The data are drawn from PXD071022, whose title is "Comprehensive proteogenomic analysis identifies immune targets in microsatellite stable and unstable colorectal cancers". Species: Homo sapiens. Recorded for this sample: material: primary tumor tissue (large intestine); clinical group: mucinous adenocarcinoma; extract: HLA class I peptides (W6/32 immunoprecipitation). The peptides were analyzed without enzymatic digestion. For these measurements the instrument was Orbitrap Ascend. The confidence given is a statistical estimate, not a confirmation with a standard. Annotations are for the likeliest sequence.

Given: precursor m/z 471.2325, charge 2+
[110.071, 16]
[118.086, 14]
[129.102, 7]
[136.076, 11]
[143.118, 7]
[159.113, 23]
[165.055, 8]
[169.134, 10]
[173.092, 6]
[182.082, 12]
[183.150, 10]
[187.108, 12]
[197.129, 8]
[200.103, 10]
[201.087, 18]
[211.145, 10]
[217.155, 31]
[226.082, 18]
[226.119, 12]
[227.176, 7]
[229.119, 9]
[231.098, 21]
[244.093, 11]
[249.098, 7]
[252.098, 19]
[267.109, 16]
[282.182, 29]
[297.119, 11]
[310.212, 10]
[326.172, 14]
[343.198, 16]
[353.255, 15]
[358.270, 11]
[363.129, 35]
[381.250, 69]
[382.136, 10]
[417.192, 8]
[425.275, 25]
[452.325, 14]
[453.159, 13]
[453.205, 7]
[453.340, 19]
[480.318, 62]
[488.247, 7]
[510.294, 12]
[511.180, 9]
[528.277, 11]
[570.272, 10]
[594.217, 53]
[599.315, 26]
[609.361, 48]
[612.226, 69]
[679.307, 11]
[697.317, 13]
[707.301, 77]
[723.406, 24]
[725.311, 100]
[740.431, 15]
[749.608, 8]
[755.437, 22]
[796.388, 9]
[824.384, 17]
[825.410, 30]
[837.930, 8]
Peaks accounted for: {"118.086": "y_1+ +V", "217.155": "y_2+ +V", "267.109": "b_2+ +HE", "382.136": "b_3+ +D", "511.180": "b_4+ +E", "612.226": "b_5+ +T", "725.311": "b_6+ +I", "824.384": "b_7+ +V", "249.098": "b_2-H2O+", "594.217": "b_5-H2O+", "707.301": "b_6-H2O+", "697.317": "a_6+", "796.388": "a_7+", "110.071": "immonium H"}
Proposed peptide: HEDETIVV
Probability: 99%
Also possible: nothing close
Calculated mass: 940.4502 Da; Precursor error: +0.3 ppm; Explained intensity: 34%; Backbone bonds with an ion: 6 of 7; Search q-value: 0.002; Protein: U3 small nucleolar RNA-associated protein 15 homolog (UTP15, Q8TED0); Protein positions: 299-306; Neutral mass: 940.450 Da; Order not fixed by the main ion series: H1-E2